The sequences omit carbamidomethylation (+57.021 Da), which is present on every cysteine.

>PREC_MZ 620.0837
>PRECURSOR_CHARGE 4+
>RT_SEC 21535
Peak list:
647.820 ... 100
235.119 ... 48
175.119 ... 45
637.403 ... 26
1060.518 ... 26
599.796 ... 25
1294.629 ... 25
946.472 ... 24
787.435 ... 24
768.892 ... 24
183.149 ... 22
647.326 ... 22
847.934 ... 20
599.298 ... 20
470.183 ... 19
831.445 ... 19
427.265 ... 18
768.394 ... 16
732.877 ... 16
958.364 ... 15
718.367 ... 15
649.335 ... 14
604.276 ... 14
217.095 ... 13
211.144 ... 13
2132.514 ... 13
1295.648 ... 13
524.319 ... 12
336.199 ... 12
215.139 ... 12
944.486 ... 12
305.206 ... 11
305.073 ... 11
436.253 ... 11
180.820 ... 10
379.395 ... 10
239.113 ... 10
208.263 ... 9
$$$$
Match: GQKIPIFSAAGLPHNDIAAQICR
Confidence: 0.99
Modifications: only the fixed ones
Molecular formula: C109H177N33O31S
Theoretical neutral mass: 2476.3009 Da
Bond coverage: 14 of 22
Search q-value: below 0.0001
Observed mass: 2476.306 Da
Residues the ladder does not order: G1-I4, F7-S8, G11-L12, A19-C22
Annotated peaks: 175.12 (y1), 183.15 (internal IP-CO), 211.14 (internal IP), 235.12 (internal PH), 427.27 (b4), 436.25 (b8(2+)), 524.32 (b5), 599.30 (y10(2+)), 599.80 (y10(2+) 13C), 637.40 (b6), 647.33 (y5), 647.82 (y11(2+)), 718.37 (y6), 732.88 (y13(2+)), 768.39 (y14(2+)), 768.89 (y14(2+) 13C), 831.45 (y7), 946.47 (y8), 1060.52 (y9), 1294.63 (y11)

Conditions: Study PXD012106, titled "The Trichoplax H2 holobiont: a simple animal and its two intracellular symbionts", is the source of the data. Organism(s): Trichoplax sp. H2. Protein digestion was performed with trypsin. Recorded with HCD fragmentation (instrument: Q Exactive).